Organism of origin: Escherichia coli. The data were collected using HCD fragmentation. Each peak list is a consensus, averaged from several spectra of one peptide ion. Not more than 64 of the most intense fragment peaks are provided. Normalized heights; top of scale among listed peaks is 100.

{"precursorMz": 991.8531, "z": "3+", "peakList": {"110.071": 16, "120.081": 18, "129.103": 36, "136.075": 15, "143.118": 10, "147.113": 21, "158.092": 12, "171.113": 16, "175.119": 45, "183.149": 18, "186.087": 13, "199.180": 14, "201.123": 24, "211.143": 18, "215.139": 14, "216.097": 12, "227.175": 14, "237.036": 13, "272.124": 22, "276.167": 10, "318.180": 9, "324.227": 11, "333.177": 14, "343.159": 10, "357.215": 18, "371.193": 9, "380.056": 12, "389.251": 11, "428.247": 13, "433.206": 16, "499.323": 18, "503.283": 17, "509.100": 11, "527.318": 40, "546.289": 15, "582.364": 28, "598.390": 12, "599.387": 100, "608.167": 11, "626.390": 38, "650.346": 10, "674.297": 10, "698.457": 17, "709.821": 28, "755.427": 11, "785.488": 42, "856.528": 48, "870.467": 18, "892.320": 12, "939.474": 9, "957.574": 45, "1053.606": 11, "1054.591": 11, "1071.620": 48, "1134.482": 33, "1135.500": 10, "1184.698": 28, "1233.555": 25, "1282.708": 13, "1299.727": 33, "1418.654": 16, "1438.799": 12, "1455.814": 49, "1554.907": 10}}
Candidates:
- KLDAVVEDC[Hex]VNAVGVDLNTASVPLLTR | 99%
PTMs: a hexose on C9; Formula: C127H217N33O46S; Calculated monoisotopic mass: 2972.5376 Da; Share of listed intensity explained: 70%; Source protein: Protein YhgF (yhgF, P46837)
Peaks accounted for: {"175.12": "y1", "276.17": "y2", "389.25": "y3", "599.39": "y5", "698.46": "y6", "785.49": "y7", "856.53": "y8", "957.57": "y9", "1071.62": "y10", "1184.70": "y11", "1299.73": "y12", "1455.81": "y14", "1554.91": "y15", "357.22": "b3", "428.25": "b4", "527.32": "b5", "626.39": "b6", "755.43": "b7", "870.47": "b8", "158.09": "y1-17", "582.36": "y5-17", "1053.61": "y10-18", "1054.59": "y10-17", "1282.71": "y12-17", "1438.80": "y14-17", "499.32": "a5", "598.39": "a6", "143.12": "int AV-28", "171.11": "int AV", "183.15": "int PL-28", "186.09": "int NA", "199.18": "int LL-28", "211.14": "int PL", "215.14": "int LT", "216.10": "int NT", "227.18": "int LL", "272.12": "int GVD", "324.23": "int PLL", "343.16": "int DLN", "371.19": "int VGVD"}